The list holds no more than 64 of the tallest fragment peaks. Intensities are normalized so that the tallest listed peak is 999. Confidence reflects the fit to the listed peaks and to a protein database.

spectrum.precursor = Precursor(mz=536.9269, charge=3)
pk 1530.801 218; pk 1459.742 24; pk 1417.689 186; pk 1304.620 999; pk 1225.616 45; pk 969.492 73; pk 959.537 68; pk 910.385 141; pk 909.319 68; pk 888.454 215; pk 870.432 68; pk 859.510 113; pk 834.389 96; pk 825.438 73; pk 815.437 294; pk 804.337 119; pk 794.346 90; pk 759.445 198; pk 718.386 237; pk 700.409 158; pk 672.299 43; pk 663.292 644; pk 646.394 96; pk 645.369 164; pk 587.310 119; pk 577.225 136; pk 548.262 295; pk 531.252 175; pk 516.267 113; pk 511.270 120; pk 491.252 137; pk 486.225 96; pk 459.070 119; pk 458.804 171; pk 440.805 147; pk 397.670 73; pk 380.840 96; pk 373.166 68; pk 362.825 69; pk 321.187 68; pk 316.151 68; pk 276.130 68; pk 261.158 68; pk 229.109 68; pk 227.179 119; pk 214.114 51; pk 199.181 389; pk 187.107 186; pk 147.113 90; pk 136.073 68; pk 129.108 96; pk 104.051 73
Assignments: 147.113 = y1, 261.158 = y2, 491.252 = y4, 548.262 = y5, 663.292 = y6, 794.346 = y7, 397.670 = y7++, 700.409 = b6, 815.437 = b7, 531.252 = b9++, 373.166 = y3-NH3, 187.107 = a2, 104.051 = immonium M
First choice: VDKLMLDMDGTENK, 99%
Mods: none
Chemical formula: C66H113N17O25S2
Precursor error: +3.3 ppm
Intensity explained: 30%
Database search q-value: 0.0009
Taxon: Dicentrarchus labrax
Order taken from the database: V1-L6, T11-E12

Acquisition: Organism of origin: Dicentrarchus labrax. Experimental condition: run type: pooled QC. Digestion of the proteins employed trypsin. Measured on TripleTOF 5600.